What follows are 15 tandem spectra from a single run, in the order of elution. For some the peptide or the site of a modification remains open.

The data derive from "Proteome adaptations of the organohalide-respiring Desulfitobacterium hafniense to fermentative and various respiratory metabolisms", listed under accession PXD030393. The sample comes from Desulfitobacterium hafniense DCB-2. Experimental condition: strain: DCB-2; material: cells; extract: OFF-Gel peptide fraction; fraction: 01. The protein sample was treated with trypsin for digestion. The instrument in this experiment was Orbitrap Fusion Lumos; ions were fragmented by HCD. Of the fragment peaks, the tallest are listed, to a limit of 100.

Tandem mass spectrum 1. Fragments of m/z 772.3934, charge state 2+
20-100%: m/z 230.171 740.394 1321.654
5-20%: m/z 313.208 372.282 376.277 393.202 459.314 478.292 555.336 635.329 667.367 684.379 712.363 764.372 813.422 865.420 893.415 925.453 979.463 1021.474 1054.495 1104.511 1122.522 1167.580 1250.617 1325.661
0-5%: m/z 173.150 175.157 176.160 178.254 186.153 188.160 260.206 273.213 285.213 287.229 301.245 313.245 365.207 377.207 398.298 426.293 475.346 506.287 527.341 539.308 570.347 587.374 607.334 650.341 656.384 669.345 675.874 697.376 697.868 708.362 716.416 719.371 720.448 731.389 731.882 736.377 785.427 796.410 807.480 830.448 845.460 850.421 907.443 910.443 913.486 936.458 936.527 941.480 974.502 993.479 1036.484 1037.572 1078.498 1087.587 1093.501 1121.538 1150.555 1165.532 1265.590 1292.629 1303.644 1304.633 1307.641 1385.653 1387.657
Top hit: [TMT6plex]-M[Oxidation]IEEEQM[Dioxidation]K[TMT6plex] (prob. 0.40)
What each peak is:
740.394  parent-CH4SO²⁺
230.171  intact tag
376.277  y1
1167.580  y7
1054.495  y6
813.422  b5-CH4SO
925.453  y5
1104.511  b7-CH4SO
555.336  b3-CH4SO
667.367  y3
684.379  b4-CH4SO
796.410  y4
539.308  y2
426.293  b2-CH4SO
941.480  b6-CH4SO
377.207  b1
1036.484  y6-H2O
650.341  y3-NH3
907.443  y5-H2O
1150.555  y7-NH3

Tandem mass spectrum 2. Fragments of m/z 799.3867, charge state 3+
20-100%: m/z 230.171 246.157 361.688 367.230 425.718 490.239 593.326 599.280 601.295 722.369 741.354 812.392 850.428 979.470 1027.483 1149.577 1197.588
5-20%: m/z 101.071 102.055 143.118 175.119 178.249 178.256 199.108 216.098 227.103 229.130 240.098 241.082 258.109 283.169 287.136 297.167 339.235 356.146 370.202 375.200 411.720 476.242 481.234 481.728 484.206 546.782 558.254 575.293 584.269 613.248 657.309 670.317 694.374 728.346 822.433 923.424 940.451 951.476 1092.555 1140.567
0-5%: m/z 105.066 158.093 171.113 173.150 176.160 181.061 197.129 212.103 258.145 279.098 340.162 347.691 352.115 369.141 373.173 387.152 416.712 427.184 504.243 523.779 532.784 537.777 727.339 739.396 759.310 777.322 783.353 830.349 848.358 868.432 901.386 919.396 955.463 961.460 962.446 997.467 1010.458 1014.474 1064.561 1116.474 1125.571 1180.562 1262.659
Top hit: [TMT6plex]-HPEEQEIGISQAAC[Carbamidomethyl]P[Oxidation]EEAR (prob. 0.50)
What each peak is:
367.230  b1
425.718  b5²⁺
490.239  b6²⁺
979.470  b6
722.369  b4
230.171  intact tag
593.326  b3
850.428  b5
361.688  b4²⁺
1149.577  b8
246.157  y2
599.280  y5-H2O
339.235  a1
175.119  y1
227.103  int. PE
356.146  int. PEE
297.167  b3²⁺
951.476  a6
216.098  int. SQ
375.200  y3
484.206  int. PEEQ
1092.555  b7
575.293  b8²⁺
694.374  a4
258.109  int. EQ
481.234  b6-H2O²⁺
143.118  int. IG-CO
481.728  b6-NH3²⁺
101.071  Imm-Q
613.248  int. PEEQE
240.098  int. EQ-H2O
199.108  int. PE-CO
822.433  a5
229.130  y2-NH3
287.136  int. SQA
102.055  Imm-E
546.782  b7²⁺
416.712  b5-H2O²⁺
1064.561  a7
158.093  y1-NH3
171.113  int. IG
777.322  y6
1262.659  b9
962.446  b6-NH3
848.358  y7
258.145  int. GIS
830.349  y7-H2O
537.777  b7-H2O²⁺
369.141  int. EEQ-H2O
919.396  y8
1116.474  y10-H2O
901.386  y8-H2O
504.243  y4
759.310  y6-H2O
961.460  b6-H2O
387.152  int. EEQ

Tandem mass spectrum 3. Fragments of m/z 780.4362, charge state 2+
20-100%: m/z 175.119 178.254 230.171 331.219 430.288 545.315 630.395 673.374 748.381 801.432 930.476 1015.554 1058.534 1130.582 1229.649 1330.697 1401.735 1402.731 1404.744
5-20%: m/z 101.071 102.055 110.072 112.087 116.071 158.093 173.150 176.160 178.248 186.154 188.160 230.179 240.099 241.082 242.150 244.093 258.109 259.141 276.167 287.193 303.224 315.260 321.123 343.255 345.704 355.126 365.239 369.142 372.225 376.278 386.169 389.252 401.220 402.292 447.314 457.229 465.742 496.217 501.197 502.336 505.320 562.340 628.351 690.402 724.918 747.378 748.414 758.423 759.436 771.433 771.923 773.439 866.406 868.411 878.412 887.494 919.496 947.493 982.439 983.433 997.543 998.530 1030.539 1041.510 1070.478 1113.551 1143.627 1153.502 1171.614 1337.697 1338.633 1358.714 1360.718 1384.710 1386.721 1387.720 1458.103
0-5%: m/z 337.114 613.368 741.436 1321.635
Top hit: [TMT6plex]-TVDQQEQILTR (prob. 0.99)
Precursor error: +3.9 ppm | Share of listed intensity explained: 60% | Specificity: one end was not made by the enzyme
What each peak is:
1015.554  y8
545.315  b3
230.171  intact tag
1058.534  b7
175.119  y1
930.476  b6
331.219  b1
1130.582  y9
673.374  b4
801.432  b5
1229.649  y10
430.288  b2
630.395  y5
998.530  y8-NH3
303.224  a1
240.099  int. QE-H2O
997.543  y8-H2O
259.141  y2-NH3
158.093  y1-NH3
1030.539  a7
502.336  y4
276.167  y2
887.494  y7
1171.614  b8
258.109  int. QE
771.923  parent-NH3²⁺
389.252  y3
759.436  y6
244.093  int. DQ
771.433  parent-H2O²⁺
773.439  a5
101.071  Imm-Q
112.087  Imm-R-NH3
1113.551  y9-NH3
372.225  y3-NH3
386.169  int. QQE
402.292  a2
1041.510  b7-NH3
501.197  int. DQQE
1143.627  a8
242.150  int. QI
102.055  Imm-E
613.368  y5-NH3

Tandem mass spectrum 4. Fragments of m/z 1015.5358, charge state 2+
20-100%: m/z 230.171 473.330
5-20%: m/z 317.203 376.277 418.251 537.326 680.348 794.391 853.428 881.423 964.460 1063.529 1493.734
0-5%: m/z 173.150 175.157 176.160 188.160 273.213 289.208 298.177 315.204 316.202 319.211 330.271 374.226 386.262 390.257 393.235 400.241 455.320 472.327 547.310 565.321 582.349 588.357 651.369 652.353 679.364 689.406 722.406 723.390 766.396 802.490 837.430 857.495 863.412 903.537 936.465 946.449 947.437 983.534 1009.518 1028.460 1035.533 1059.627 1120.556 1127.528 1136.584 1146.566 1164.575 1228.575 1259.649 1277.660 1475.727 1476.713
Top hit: [TMT6plex]-STFN[Deamidated]NSM[Oxidation]VTITDPK[TMT6plex] (prob. 0.65); else [TMT6plex]-STFNN[Deamidated]SM[Oxidation]VTITDPK[TMT6plex] (prob. 0.30)
Same sequence; the site is what is uncertain.
What each peak is, taking the likeliest candidate:
473.330  y2
230.171  intact tag
680.348  b4
794.391  b5
881.423  b6
376.277  y1
964.460  b7-CH4SO
317.203  b1
418.251  b2
853.428  a6
1063.529  b8-CH4SO
1493.734  b12-CH4SO
537.326  a3
565.321  b3
1164.575  b9-CH4SO
390.257  a2
289.208  a1
983.534  parent-CH4SO²⁺
689.406  y4
588.357  y3
766.396  a5
863.412  b6-H2O
802.490  y5
1028.460  b7
1277.660  b10-CH4SO
903.537  y6
400.241  b2-H2O
547.310  b3-H2O
1127.528  b8
1228.575  b9
455.320  y2-H2O
652.353  a4

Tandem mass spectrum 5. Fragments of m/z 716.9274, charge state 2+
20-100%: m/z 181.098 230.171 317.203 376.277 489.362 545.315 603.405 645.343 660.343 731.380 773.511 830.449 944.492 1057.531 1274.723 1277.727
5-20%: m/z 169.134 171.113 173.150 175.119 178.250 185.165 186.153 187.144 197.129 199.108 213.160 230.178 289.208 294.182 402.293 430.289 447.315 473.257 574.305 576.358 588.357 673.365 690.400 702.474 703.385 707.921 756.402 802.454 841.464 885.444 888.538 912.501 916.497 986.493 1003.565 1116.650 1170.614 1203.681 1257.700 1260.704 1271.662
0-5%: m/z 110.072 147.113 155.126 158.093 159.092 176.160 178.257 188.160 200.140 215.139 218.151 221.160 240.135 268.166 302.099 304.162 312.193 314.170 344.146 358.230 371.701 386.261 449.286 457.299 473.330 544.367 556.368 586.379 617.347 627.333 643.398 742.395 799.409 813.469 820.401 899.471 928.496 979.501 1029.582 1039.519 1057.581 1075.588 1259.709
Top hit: [TMT6plex]-SLDDAVNIK[TMT6plex] (prob. 0.99)
Precursor error: +4.4 ppm | Share of listed intensity explained: 55% | Specificity: one end was not made by the enzyme
What each peak is:
230.171  intact tag
660.343  b4
376.277  y1
944.492  b7
731.380  b5
545.315  b3
603.405  y3
830.449  b6
773.511  y5
317.203  b1
489.362  y2
888.538  y6
171.113  int. AV
802.454  a6
702.474  y4
289.208  a1
430.289  b2
1003.565  y7
703.385  a5
707.921  parent-H2O²⁺
1116.650  y8
916.497  a7
402.293  a2
1029.582  a8
1057.581  b8
586.379  y3-NH3
344.146  int. LDD
302.099  int. DDA

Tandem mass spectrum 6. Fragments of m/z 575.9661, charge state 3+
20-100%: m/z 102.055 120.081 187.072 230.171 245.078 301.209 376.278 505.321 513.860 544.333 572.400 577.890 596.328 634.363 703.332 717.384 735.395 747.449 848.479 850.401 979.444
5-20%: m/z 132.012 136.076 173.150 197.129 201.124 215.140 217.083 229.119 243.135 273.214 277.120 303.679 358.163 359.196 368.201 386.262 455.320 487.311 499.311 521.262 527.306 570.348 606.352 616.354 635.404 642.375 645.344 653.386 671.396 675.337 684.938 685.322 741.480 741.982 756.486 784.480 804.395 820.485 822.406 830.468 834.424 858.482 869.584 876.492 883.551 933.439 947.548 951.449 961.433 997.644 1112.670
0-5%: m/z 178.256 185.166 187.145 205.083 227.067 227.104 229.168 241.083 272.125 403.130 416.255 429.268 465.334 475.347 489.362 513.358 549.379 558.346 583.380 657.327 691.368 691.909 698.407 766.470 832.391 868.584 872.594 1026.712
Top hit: [TMT6plex]-AP[Oxidation]EC[Carbamidomethyl]FEIEEK[TMT6plex] (prob. 0.75)
What each peak is:
376.278  y1
120.081  Imm-F
634.363  y3
230.171  intact tag
703.332  b4
505.321  y2
301.209  b1
979.444  b6
102.055  Imm-E
747.449  y4
850.401  b5
616.354  y3-H2O
675.337  a4
822.406  a5
386.262  a2
951.449  a6
273.214  a1
487.311  y2-H2O
685.322  b4-H2O
961.433  b6-H2O
858.482  y5-H2O
876.492  y5
832.391  b5-H2O
403.130  int. P[Oxidation]EC[Carbamidomethyl]

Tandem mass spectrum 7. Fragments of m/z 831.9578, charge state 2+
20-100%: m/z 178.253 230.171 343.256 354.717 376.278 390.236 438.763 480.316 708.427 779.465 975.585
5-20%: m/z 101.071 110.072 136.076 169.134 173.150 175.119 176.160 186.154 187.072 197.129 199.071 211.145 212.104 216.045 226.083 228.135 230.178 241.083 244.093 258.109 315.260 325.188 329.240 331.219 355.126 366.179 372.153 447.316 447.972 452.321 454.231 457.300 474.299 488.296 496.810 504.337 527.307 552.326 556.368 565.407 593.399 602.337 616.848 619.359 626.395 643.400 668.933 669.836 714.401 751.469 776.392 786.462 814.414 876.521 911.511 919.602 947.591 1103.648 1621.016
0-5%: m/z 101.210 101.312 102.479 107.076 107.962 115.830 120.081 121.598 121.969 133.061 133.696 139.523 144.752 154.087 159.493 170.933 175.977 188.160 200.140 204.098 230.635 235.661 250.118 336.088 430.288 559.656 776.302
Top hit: [TMT6plex]-IHLDAPVQENLAN (prob. 0.99)
Precursor error: +4.3 ppm | Share of listed intensity explained: 51% | Specificity: one end was not made by the enzyme
What each peak is:
779.465  b5
708.427  b4
230.171  intact tag
438.763  b6²⁺
480.316  b2
975.585  b7
343.256  b1
325.188  int. PVQ
552.326  b8²⁺
110.072  Imm-H
947.591  a7
876.521  b6
616.848  b9²⁺
488.296  b7²⁺
101.071  Imm-Q
315.260  a1
372.153  int. QEN
593.399  b3
366.179  int. HLD
452.321  a2
751.469  a5
454.231  int. PVQE
187.072  y2-NH3
1103.648  b8
565.407  a3
204.098  y2
133.061  y1

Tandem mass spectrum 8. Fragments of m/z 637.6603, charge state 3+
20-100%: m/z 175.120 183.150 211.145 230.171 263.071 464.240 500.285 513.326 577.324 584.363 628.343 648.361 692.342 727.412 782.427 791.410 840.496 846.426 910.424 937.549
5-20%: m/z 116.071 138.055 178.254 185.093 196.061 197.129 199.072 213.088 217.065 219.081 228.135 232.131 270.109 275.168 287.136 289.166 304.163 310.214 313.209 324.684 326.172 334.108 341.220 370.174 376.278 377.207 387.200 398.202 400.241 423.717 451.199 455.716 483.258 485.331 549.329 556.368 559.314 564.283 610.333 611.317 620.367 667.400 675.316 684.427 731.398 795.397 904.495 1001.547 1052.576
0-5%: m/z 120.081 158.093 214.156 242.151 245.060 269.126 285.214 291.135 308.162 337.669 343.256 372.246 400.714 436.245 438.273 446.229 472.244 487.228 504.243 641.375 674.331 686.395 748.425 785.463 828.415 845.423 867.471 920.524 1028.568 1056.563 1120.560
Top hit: [TMT6plex]-M[Dioxidation]SLAMDPLVQLM[Oxidation]ER (prob. 0.50); else [TMT6plex]-MSLAM[Dioxidation]DPLVQLM[Oxidation]ER (prob. 0.35)
Same sequence; the site is what is uncertain.
What each peak is, taking the likeliest candidate:
727.412  y6-CH4SO
628.343  y5-CH4SO
910.424  b6
937.549  y8-CH4SO
791.410  y6
692.342  y5
840.496  y7-CH4SO
175.120  y1
500.285  y4-CH4SO
230.171  intact tag
564.283  y4
795.397  b5
304.163  y2
1001.547  y8
387.200  y6-H2O²⁺
904.495  y7
451.199  y3
1052.576  y9-CH4SO
675.316  y5-NH3
287.136  y2-NH3
158.093  y1-NH3
674.331  y5-H2O
1120.560  b8
337.669  y5-H2O²⁺

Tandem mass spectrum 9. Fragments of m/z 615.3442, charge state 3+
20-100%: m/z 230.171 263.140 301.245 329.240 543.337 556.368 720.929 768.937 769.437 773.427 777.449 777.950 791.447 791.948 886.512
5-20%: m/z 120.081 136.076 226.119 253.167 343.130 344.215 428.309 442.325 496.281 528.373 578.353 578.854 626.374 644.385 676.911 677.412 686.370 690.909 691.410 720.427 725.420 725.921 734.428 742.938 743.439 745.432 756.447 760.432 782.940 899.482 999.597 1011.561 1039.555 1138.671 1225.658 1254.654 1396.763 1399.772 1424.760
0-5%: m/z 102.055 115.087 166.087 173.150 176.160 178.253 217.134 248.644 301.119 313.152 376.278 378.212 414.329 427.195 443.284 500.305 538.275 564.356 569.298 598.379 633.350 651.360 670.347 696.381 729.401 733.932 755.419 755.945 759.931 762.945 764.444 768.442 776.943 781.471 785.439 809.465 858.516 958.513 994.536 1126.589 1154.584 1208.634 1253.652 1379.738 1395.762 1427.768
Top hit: [TMT6plex]-VVDTEIIRPQSNPF (prob. 0.99)
Precursor error: +3.5 ppm | Share of listed intensity explained: 45% | Specificity: one end was not made by the enzyme
What each peak is:
263.140  y2
773.427  b5
230.171  intact tag
329.240  b1
543.337  b3
791.447  b12²⁺
301.245  a1
886.512  b6
644.385  b4
734.428  b11²⁺
428.309  b2
578.854  b8²⁺+i
578.353  b8²⁺
691.410  b10²⁺+i
745.432  a5
999.597  b7
626.374  b4-H2O
1138.671  b8-NH3
690.909  b10²⁺
725.420  b11-H2O²⁺
120.081  Imm-F
782.940  b12-NH3²⁺
427.195  int. PQSN
102.055  Imm-E
958.513  y8
313.152  int. PQS
755.419  b5-H2O
166.087  y1
858.516  a6

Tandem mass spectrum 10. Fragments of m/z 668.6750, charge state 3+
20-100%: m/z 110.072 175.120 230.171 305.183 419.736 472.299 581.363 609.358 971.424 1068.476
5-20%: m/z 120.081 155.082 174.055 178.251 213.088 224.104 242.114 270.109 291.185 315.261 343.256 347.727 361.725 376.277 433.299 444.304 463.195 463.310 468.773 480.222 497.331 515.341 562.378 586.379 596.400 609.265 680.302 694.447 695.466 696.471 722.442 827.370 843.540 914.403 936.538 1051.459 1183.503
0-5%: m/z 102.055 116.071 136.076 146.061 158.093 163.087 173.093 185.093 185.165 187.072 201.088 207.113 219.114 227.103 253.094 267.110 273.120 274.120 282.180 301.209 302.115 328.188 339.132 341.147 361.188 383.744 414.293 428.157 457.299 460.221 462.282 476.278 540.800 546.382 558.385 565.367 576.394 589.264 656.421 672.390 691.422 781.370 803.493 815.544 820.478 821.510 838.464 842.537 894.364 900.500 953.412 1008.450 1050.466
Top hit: [TMT6plex]-LEHLVDPGSFAEW[Trp->Kynurenin]DR (prob. 0.90)
Precursor error: +4.0 ppm | Share of listed intensity explained: 71%
What each peak is:
609.358  b3
472.299  b2
1068.476  y9
305.183  b3²⁺
110.072  Imm-H
175.120  y1
230.171  intact tag
581.363  a3
971.424  y8
343.256  b1
120.081  Imm-F
680.302  y5
722.442  b4
936.538  b6
463.195  y3-NH3
914.403  y7
270.109  int. DPG
480.222  y3
444.304  a2
155.082  int. PG
468.773  b6²⁺
361.725  b4²⁺
242.114  int. PGS
827.370  y6
315.261  a1
213.088  int. DP
609.265  y4
1051.459  y9-NH3
1183.503  y10
694.447  a4
224.104  int. PGS-H2O
201.088  int. AE
158.093  y1-NH3
821.510  b5
1050.466  y9-H2O
185.093  int. DP-CO
102.055  Imm-E
267.110  int. EH
460.221  int. PGSFA
953.412  y8-H2O
273.120  y2-NH3
328.188  int. LVD
589.264  int. PGSFAE
219.114  int. FA
173.093  int. AE-CO
803.493  b5-H2O

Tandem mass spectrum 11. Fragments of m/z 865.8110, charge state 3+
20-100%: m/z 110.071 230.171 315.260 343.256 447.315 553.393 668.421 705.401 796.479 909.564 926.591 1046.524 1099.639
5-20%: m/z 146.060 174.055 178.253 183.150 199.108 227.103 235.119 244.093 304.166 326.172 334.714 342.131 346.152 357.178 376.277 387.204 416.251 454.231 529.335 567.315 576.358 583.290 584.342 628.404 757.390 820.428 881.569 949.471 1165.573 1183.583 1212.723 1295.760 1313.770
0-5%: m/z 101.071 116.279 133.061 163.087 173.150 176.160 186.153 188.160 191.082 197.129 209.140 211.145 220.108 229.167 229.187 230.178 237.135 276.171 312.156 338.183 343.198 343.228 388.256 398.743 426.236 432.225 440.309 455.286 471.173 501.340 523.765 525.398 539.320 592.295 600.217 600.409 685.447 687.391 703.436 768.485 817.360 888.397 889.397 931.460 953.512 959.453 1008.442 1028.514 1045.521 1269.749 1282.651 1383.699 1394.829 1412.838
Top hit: [TMT6plex]-LPIDQLW[Trp->Kynurenin]ITVHPEDEEAK[TMT6plex] (prob. 0.90)
Precursor error: +4.4 ppm | Share of listed intensity explained: 78%
What each peak is:
1046.524  y7
230.171  intact tag
796.479  b5
668.421  b4
343.256  b1
110.071  Imm-H
1099.639  b7
909.564  b6
315.260  a1
447.315  y2
705.401  y4
553.393  b3
820.428  y5
376.277  y1
949.471  y6
1183.583  y8
576.358  y3
244.093  int. DQ
454.231  int. PIDQ
326.172  int. PID
567.315  int. PIDQL
1212.723  b8
183.150  int. PI-CO
1295.760  b9-H2O
583.290  y8-H2O²⁺
304.166  int. LW[Trp->Kynurenin]
1313.770  b9
235.119  int. HP
342.131  int. PED
199.108  int. PE-CO
357.178  int. IDQ
757.390  int. PIDQLW[Trp->Kynurenin]
1165.573  y8-H2O
227.103  int. PE
881.569  a6
931.460  y6-H2O
1383.699  y10
1282.651  y9
1028.514  y7-H2O
768.485  a5
1394.829  b10-H2O
687.391  y4-H2O
211.145  int. PI
237.135  int. VH
440.309  b2
592.295  y8²⁺
525.398  a3
523.765  y7²⁺
338.183  int. TVH
471.173  int. PEDE
600.217  int. PEDEE
432.225  int. QLW[Trp->Kynurenin]
209.140  int. VH-CO
101.071  Imm-Q
1412.838  b10
276.171  int. LW[Trp->Kynurenin]-CO

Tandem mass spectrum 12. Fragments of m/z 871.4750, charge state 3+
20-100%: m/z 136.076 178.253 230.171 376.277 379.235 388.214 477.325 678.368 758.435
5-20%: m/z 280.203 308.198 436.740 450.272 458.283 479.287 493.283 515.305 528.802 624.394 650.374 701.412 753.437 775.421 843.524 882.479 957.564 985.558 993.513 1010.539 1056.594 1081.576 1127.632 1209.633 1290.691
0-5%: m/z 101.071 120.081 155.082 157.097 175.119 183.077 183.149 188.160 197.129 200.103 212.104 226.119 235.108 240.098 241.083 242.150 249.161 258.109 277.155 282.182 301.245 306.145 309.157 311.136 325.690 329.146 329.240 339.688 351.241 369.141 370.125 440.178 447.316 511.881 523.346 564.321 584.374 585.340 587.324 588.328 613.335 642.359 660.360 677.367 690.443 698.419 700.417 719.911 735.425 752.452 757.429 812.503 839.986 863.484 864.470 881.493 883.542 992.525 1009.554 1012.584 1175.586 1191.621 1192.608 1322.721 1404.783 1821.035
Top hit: [TMT6plex]-VEGYPPIAAYLQAQEQ[Deamidated]FTK[TMT6plex] (prob. 0.80); else [TMT6plex]-VEGYPPIAAYLQAQ[Deamidated]EQFTK[TMT6plex] (prob. 0.15)
Same sequence; the site is what is uncertain.
What each peak is, taking the likeliest candidate:
678.368  b4
376.277  y1
136.076  Imm-Y
477.325  y2
230.171  intact tag
379.235  int. PPIA
1127.632  b9
650.374  a4
624.394  y3
515.305  b3
1056.594  b8
882.479  y5
985.558  b7
1010.539  y6
753.437  y4
1081.576  y7
775.421  b5
308.198  int. PPI
458.283  b2
450.272  int. PPIAA
993.513  y6-NH3
1209.633  y8
957.564  a7
1290.691  b10
1192.608  y8-NH3
329.240  b1
120.081  Imm-F
242.150  int. LQ
864.470  y5-H2O
992.525  y6-H2O
249.161  int. YL-CO
258.109  int. QE
311.136  int. AQE-H2O
1322.721  y9
613.335  int. PPIAAY
301.245  a1
200.103  int. QA
1191.621  y8-H2O
277.155  int. YL
660.360  b4-H2O
735.425  y4-H2O
329.146  int. AQE
101.071  Imm-Q
235.108  int. AY
240.098  int. QE-H2O
306.145  int. AAY
282.182  int. PIA

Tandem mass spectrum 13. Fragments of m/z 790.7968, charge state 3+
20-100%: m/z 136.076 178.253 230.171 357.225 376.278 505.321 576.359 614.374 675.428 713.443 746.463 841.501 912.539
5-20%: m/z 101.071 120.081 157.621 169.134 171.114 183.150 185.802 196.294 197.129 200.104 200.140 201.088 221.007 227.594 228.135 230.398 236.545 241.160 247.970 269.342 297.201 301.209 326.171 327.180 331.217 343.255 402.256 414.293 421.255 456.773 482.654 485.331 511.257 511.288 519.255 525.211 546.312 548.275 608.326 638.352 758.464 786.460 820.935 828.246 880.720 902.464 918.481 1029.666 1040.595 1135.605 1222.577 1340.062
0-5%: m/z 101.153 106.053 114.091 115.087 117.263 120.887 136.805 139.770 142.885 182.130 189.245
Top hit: [TMT6plex]-AIAQ[Deamidated]VQAQVADLSVAVAEK[TMT6plex] (prob. 0.99)
Precursor error: +4.8 ppm | Share of listed intensity explained: 43%
What each peak is:
614.374  b4
713.443  b5
230.171  intact tag
576.359  y3
746.463  y5
376.278  y1
912.539  b7
841.501  b6
505.321  y2
675.428  y4
1040.595  b8
485.331  b3
414.293  b2
301.209  b1
101.071  Imm-Q

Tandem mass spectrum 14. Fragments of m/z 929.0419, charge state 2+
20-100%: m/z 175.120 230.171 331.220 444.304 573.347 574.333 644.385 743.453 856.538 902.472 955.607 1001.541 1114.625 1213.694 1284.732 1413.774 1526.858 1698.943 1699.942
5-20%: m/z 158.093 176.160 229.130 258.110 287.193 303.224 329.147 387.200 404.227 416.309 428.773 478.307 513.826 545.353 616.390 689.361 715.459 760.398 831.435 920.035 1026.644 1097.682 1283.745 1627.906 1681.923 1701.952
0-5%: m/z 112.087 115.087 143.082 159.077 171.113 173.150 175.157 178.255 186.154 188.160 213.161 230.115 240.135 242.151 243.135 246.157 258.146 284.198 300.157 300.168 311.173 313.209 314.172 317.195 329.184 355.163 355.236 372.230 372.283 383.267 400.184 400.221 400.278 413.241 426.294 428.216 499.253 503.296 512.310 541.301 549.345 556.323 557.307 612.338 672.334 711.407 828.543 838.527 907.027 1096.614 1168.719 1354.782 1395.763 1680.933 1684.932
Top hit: [TMT6plex]-TIEAVLVAAADAVSAAR (prob. 0.99)
Precursor error: +6.6 ppm | Share of listed intensity explained: 83%
What each peak is:
574.333  y6
743.453  b5
644.385  b4
573.347  b3
856.538  b6
331.220  b1
1114.625  y12
230.171  intact tag
1284.732  y14
1001.541  y11
902.472  y10
1413.774  y15
175.120  y1
955.607  b7
1213.694  y13
444.304  b2
1526.858  y16
303.224  a1
1026.644  b8
831.435  y9
416.309  a2
545.353  a3
715.459  a5
616.390  a4
329.147  int. AAAD
229.130  y2-NH3
689.361  y7
760.398  y8
920.035  parent-H2O²⁺
404.227  y4
387.200  y4-NH3
1283.745  b11
158.093  y1-NH3
1097.682  b9
258.110  int. AAD
413.241  int. IEAV
503.296  y5
317.195  y3
284.198  int. AVL
246.157  y2
1395.763  y15-H2O
426.294  b2-H2O
300.168  y3-NH3
314.172  int. IEA
556.323  y6-H2O
672.334  y7-NH3
300.157  int. EAV
828.543  a6
171.113  int. AV
213.161  int. VL
240.135  int. AVS-H2O
159.077  int. SA
355.236  int. LVAA
557.307  y6-NH3
329.184  int. AVSA
242.151  int. VAA
1168.719  b10
230.115  int. SAA
1354.782  b12
383.267  int. AVLV
258.146  int. AVS
838.527  b6-H2O
115.087  int. AA-CO
1096.614  y12-H2O
243.135  int. IE
112.087  Imm-R-NH3
143.082  int. AA

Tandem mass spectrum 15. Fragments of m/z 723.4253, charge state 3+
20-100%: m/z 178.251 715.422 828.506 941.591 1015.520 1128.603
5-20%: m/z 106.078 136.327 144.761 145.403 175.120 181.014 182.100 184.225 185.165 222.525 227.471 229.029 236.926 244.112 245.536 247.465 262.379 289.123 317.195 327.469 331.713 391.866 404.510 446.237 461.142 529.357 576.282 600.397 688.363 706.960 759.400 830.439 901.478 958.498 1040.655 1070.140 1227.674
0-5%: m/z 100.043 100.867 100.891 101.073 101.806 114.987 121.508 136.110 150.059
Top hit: [TMT6plex]-VSLADLIVLGGAAAIEQ[Deamidated]AAR (prob. 0.98)
Precursor error: +5.8 ppm | Share of listed intensity explained: 64%
What each peak is:
715.422  b5
828.506  b6
1015.520  y11
941.591  b7
1128.603  y12
958.498  y10
175.120  y1
830.439  y8
759.400  y7
688.363  y6
1040.655  b8
1227.674  y13
317.195  y3
901.478  y9
529.357  b3
600.397  b4
446.237  y4